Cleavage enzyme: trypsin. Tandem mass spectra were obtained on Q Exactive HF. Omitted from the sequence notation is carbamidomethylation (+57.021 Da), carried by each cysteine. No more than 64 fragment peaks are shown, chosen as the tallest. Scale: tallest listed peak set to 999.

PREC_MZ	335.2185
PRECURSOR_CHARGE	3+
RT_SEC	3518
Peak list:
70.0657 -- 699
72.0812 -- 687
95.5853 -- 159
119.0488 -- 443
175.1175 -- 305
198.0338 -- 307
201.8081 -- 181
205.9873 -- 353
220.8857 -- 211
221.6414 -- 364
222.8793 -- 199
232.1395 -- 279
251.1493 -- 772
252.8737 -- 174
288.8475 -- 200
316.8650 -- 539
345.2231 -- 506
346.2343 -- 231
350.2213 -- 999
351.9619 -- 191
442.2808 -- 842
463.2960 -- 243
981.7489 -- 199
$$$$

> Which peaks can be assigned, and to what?
175.12 (y1), 232.14 (y2), 345.22 (y3), 442.28 (y4), 221.64 (y4++), 251.15 (b2), 350.22 (b3), 463.30 (b4), 70.07 (P immonium), 72.08 (V immonium)

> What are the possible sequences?
LHVIVPLGR
Match confidence: confident, 99%

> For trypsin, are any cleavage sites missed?
Zero missed sites.

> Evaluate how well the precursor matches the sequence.
Error in ppm: -0.2 (calculated m/z 335.2186).

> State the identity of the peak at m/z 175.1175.
The peak at m/z 175.1175 is y1: the last residue (R), charge 1+.